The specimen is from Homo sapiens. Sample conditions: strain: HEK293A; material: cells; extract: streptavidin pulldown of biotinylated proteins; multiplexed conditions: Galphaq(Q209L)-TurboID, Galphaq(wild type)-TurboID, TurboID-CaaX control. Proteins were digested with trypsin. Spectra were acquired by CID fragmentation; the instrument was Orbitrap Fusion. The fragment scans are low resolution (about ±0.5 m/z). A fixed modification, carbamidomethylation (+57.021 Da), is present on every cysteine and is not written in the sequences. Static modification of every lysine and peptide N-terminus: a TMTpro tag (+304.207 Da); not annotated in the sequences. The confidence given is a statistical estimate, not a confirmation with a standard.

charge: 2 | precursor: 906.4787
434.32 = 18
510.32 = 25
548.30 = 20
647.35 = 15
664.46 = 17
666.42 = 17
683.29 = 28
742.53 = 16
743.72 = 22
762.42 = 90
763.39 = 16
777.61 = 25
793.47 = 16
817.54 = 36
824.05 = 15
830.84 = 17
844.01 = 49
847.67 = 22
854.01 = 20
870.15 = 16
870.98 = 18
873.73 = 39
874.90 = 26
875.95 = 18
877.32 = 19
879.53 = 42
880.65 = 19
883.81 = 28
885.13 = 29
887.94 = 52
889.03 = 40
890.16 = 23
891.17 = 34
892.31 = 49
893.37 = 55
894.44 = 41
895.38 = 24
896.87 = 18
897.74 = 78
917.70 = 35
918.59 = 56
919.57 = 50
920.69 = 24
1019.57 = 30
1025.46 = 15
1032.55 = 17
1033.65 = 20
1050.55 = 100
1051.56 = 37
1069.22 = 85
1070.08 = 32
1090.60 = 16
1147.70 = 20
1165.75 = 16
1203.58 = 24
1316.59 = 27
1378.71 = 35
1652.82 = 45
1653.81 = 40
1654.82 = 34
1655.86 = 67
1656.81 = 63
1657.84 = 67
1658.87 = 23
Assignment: ENVDQEALLSYAR
ID confidence: almost certain, 99%
Formula: C72[13C]7H127N19[15N]2O27 | Calculated monoisotopic mass: 1810.9386 Da | Precursor mass error: +2.4 ppm | Intensity explained: 26% | Cleavages seen: 8 of 12 | From protein: [F-actin]-monooxygenase MICAL3 (MICAL3, Q7RTP6) | Taxon: Homo sapiens | Observed mass: 1810.943 Da
Assigned peaks:
434.32 b1
548.30 b2
647.35 b3
762.42 b4
763.39 b4 iso1
793.47 y7
897.74 precursor-H2O++
1019.57 b6
1032.55 y9-H2O
1050.55 y9
1051.56 y9 iso1
1090.60 b7
1165.75 y10
1203.58 b8
1316.59 b9
1378.71 y12